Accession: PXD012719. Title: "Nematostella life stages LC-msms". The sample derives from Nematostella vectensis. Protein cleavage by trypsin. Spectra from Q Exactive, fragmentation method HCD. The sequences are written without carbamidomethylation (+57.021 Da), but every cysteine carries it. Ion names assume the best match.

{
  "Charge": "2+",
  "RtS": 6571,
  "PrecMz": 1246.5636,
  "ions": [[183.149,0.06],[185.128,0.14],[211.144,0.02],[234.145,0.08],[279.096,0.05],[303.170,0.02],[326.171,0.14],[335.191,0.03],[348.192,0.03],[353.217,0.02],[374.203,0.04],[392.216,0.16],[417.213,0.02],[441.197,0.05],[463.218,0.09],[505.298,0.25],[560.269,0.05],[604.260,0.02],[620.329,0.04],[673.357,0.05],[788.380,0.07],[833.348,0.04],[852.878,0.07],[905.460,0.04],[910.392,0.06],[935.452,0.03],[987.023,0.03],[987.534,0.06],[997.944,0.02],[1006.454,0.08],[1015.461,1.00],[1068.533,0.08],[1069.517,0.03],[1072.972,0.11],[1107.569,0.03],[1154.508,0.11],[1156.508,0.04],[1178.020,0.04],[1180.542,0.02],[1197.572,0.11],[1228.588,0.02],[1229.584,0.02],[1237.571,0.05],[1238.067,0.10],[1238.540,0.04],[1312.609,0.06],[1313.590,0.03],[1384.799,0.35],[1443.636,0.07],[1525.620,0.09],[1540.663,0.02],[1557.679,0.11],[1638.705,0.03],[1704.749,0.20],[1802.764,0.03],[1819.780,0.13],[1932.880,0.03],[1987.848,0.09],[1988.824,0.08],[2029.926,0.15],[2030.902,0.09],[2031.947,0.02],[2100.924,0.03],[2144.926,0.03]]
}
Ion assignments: 183.149 (int PI-CO) | 185.128 (b(2)) | 211.144 (int PI) | 234.145 (y(2)) | 279.096 (int YD) | 326.171 (int DPI) | 335.191 (y(3)) | 348.192 (b(3)) | 374.203 (y(4)-H2O) | 392.216 (y(4)) | 441.197 (int DPID) | 463.218 (b(4)) | 505.298 (y(5)) | 560.269 (b(5)) | 620.329 (y(6)) | 673.357 (b(6)) | 788.380 (b(7)) | 852.878 (y(14) 2+) | 905.460 (y(8)) | 910.392 (y(15) 2+) | 935.452 (b(8)) | 1006.454 (y(17)-H2O 2+) | 1015.461 (y(17) 2+) | 1068.533 (y(9)) | 1072.972 (y(18) 2+) | 1154.508 (y(19) 2+) | 1180.542 (b(10)) | 1197.572 (y(10)) | 1237.571 (p-H2O 2+) | 1238.067 (p-NH3 2+) | 1312.609 (y(11)) | 1443.636 (y(12)) | 1540.663 (y(13)-NH3) | 1557.679 (y(13)) | 1704.749 (y(14)) | 1802.764 (y(15)-NH3) | 1819.780 (y(15)) | 1932.880 (y(16)) | 1987.848 (b(16)) | 2029.926 (y(17)) | 2100.924 (b(17)) | 2144.926 (y(18))
Match: ALYDPIDFNMDEYREDIGTSK (99%)
PTMs: none | Precursor error: -3.5 ppm | Explained intensity: 78% | Backbone bonds with an ion: 17 of 20 | Protein match: Peptidase M20 dimerisation domain-containing protein (NEMVEDRAFT_v1g183701, A7RZC0) | Residues: 277-297 | Neutral mass: 2491.113 Da | Order not fixed by the main ion series: A1-L2, R14-E15, S20-K21